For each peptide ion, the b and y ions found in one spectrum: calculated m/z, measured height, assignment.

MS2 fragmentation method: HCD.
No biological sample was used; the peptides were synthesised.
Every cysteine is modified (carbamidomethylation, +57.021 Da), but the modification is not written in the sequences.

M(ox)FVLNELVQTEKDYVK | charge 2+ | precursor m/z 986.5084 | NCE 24
[394.180, 100.00] (b3)
[1465.753, 48.51] (y12)
[1010.515, 38.23] (y8)
[1578.837, 38.09] (y13)
[295.111, 37.16] (b2)
[1109.584, 29.13] (y9)
[1222.668, 27.37] (y10)
[882.457, 24.49] (y7)
[839.457, 22.07] (y14^2)
[507.264, 21.55] (b4)
[1351.710, 19.59] (y11)
[147.113, 18.71] (y1)
[246.181, 18.05] (y2)
[750.349, 16.03] (b6)
[652.366, 15.12] (y5)
[409.245, 14.32] (y3)
[789.922, 13.24] (y13^2)
[524.271, 12.93] (y4)
[781.409, 12.07] (y6)
[863.433, 10.83] (b7)
[1090.560, 9.66] (b9)
[962.502, 9.41] (b8)
[1563.772, 7.93] (b13)
[1448.745, 7.92] (b12)
[782.390, 6.74] (b13^2)
[621.307, 6.73] (b5)

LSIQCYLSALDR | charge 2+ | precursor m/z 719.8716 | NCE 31
[997.477, 100.00] (y8)
[1125.536, 52.10] (y9)
[837.446, 47.73] (y7)
[561.299, 45.39] (y5)
[175.119, 41.89] (y1)
[674.383, 38.21] (y6)
[201.123, 23.66] (b2)
[474.267, 12.35] (y4)
[403.230, 10.20] (y3)
[1325.652, 9.86] (y11)
[1238.620, 9.56] (y10)
[563.271, 7.15] (y9^2)
[290.146, 7.14] (y2)
[602.297, 5.79] (b5)
[442.266, 4.61] (b4)
[314.207, 2.82] (b3)

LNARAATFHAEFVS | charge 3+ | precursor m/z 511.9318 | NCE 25
[665.339, 100.00] (b12^2)
[591.804, 45.58] (b11^2)
[714.873, 25.66] (b13^2)
[106.050, 19.10] (y1)
[527.283, 7.03] (b10^2)
[491.764, 4.98] (b9^2)
[205.118, 1.58] (y2)
[845.463, 1.27] (b8)
[455.272, 1.12] (b4)
[982.522, 0.83] (b9)
[698.394, 0.40] (b7)
[597.347, 0.33] (b6)
[653.831, 0.31] (y12^2)
[228.134, 0.22] (b2)
[1053.559, 0.18] (b10)
[299.171, 0.12] (b3)
[299.177, 0.12] (b6^2)

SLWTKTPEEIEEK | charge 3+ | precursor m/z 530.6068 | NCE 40
[201.123, 100.00] (b2)
[873.420, 91.75] (y7)
[147.113, 85.74] (y1)
[974.468, 34.89] (y8)
[276.155, 29.47] (y2)
[647.325, 28.71] (y5)
[518.282, 25.07] (y4)
[437.214, 21.67] (y7^2)
[405.198, 20.35] (y3)
[776.367, 15.71] (y6)
[488.250, 11.83] (b4)
[1102.563, 10.74] (y9)
[324.166, 9.25] (y5^2)

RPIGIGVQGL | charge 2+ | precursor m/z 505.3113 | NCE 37
[594.372, 100.00] (b6)
[693.441, 59.81] (b7)
[132.102, 38.77] (y1)
[189.123, 31.84] (y2)
[821.499, 27.93] (b8)
[537.351, 15.33] (b5)
[878.521, 13.79] (b9)
[424.267, 10.78] (b4)
[297.690, 4.86] (b6^2)
[347.224, 4.69] (b7^2)
[367.245, 4.46] (b3)
[317.182, 3.82] (y3)
[439.764, 2.49] (b9^2)

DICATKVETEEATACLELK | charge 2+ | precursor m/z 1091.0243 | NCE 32
[788.397, 100.00] (b7)
[389.149, 89.26] (b3)
[1393.651, 85.50] (y12)
[260.197, 84.13] (y2)
[1492.720, 75.44] (y13)
[561.234, 70.12] (b5)
[1034.519, 64.21] (y9)
[1264.609, 49.78] (y11)
[460.186, 47.88] (b4)
[662.354, 46.73] (y5)
[733.391, 46.00] (y6)
[917.440, 44.17] (b8)
[905.476, 42.75] (y8)
[834.439, 35.94] (y7)
[976.969, 34.99] (y17^2)
[229.118, 34.06] (b2)
[1163.561, 33.72] (y10)
[861.435, 32.91] (y15^2)
[389.239, 32.50] (y3)
[689.329, 30.15] (b6)
[147.113, 29.13] (y1)
[810.911, 25.83] (y14^2)
[1033.511, 24.91] (y18^2)
[502.324, 23.78] (y4)
[1347.610, 12.65] (b12)
[1147.530, 12.51] (b10)
[1018.487, 10.94] (b9)
[724.832, 8.80] (b13^2)

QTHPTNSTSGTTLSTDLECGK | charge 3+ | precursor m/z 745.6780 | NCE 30
[909.398, 100.00] (y8)
[822.366, 36.43] (y7)
[1022.482, 30.96] (y9)
[721.319, 24.15] (y6)
[364.165, 22.66] (y3)
[606.292, 18.16] (y5)
[1123.530, 16.44] (y10)
[493.208, 12.34] (y4)
[607.276, 8.98] (b12^2)
[1011.449, 8.97] (b10)
[1112.497, 8.34] (b11)
[147.113, 7.75] (y1)
[954.428, 7.22] (b9)
[936.435, 4.56] (b18^2)
[867.396, 4.10] (b8)
[367.172, 4.02] (b3)
[766.348, 3.45] (b7)
[556.752, 3.39] (b11^2)
[679.316, 2.75] (b6)
[204.134, 2.36] (y2)
[707.334, 2.36] (b14^2)

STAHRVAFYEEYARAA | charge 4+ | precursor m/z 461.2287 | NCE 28
[388.230, 100.00] (y4)
[551.294, 69.29] (y5)
[435.733, 41.16] (b8^2)
[581.786, 32.91] (b10^2)
[517.264, 27.47] (b9^2)
[362.198, 21.40] (b7^2)
[317.193, 20.30] (y3)
[680.336, 19.08] (y6)
[870.458, 14.26] (b8)
[646.307, 13.23] (b11^2)
[276.150, 11.50] (y5^2)
[723.390, 9.45] (b7)
[161.092, 7.01] (y2)
[326.680, 3.86] (b6^2)
[1033.521, 3.51] (b9)
[277.146, 2.85] (b5^2)
[189.087, 2.79] (b2)
[652.353, 2.63] (b6)
[397.183, 2.02] (b4)
[194.619, 1.51] (y4^2)

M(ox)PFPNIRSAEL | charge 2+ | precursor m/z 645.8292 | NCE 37
[899.495, 100.00] (y8)
[1046.563, 17.63] (y9)
[392.164, 12.37] (b3)
[245.095, 12.00] (b2)
[802.442, 10.45] (y7)
[1143.616, 8.97] (y10)
[450.251, 6.34] (y8^2)
[575.315, 5.32] (y5)
[688.399, 3.79] (y6)
[132.102, 2.93] (y1)
[523.785, 1.31] (y9^2)
[572.311, 0.68] (y10^2)
[1159.556, 0.41] (b10)
[515.761, 0.36] (b9^2)

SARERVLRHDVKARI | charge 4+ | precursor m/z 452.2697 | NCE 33
[407.558, 100.00] (b10^3)
[419.748, 80.08] (y7^2)
[293.705, 28.27] (y5^2)
[586.404, 26.10] (y5)
[487.335, 18.20] (y4)
[359.240, 13.85] (y3)
[484.791, 13.77] (b8^2)
[300.664, 11.87] (b5^2)
[369.216, 9.73] (b9^3)
[603.875, 5.71] (y10^2)
[506.959, 5.64] (b13^3)
[701.430, 5.60] (y6)
[159.076, 5.59] (b2)
[454.953, 5.48] (y11^3)
[553.320, 4.76] (b9^2)
[132.102, 4.52] (y1)
[554.341, 4.01] (y9^2)

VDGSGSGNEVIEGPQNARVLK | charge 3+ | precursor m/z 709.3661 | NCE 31
[956.498, 100.00] (y19^2)
[884.471, 80.96] (y17^2)
[215.103, 79.69] (b2)
[1014.011, 77.49] (y20^2)
[982.579, 65.09] (y9)
[1111.622, 57.86] (y10)
[812.444, 50.78] (y15^2)
[1224.706, 39.48] (y11)
[855.960, 33.45] (y16^2)
[491.793, 29.61] (y9^2)
[272.124, 27.47] (b3)
[612.857, 25.90] (y11^2)
[925.558, 23.39] (y8)
[927.987, 20.80] (y18^2)
[147.113, 20.06] (y1)
[726.912, 20.02] (y13^2)
[556.315, 18.85] (y10^2)
[662.391, 17.85] (y12^2)
[1323.774, 12.82] (y12)
[463.283, 11.72] (y8^2)
[260.197, 11.23] (y2)
[783.934, 10.97] (y14^2)
[902.385, 8.81] (b10)
[586.404, 8.79] (y5)
[515.366, 8.34] (y4)
[359.156, 6.73] (b4)
[1452.817, 6.65] (y13)
[700.446, 5.54] (y6)